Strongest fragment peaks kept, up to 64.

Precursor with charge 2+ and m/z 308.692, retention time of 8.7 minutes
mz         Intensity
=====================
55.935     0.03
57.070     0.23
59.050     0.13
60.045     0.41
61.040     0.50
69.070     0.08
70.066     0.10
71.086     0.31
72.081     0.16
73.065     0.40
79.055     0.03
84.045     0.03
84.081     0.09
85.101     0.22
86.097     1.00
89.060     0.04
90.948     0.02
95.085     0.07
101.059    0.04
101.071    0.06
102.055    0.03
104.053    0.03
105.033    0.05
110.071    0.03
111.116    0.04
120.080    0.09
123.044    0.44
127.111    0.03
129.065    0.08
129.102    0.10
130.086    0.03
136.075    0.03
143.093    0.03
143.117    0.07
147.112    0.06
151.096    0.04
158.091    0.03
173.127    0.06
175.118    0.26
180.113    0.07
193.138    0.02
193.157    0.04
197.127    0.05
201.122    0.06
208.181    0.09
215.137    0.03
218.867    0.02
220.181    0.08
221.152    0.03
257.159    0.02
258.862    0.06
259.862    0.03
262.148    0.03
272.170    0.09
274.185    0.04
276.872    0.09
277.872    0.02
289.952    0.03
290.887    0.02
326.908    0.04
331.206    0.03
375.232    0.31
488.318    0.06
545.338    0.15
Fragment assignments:
84.081: K-NH3 immonium
101.071: a2
129.065: b2
129.102: y1-H2O
130.086: y1-NH3
147.112: y1
201.122: y2-NH3
488.318: y5
545.338: y6
Match: AGAAKAK (prob. 0.85)
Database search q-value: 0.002 | Observed mass: 615.369 Da | Stretches of unproven order: A3-A6

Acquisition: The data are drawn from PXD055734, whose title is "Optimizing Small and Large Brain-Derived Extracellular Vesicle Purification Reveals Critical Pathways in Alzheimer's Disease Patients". Sample source (organism): Homo sapiens. The protease used was trypsin. Acquisition details: instrument Q Exactive, fragmentation HCD.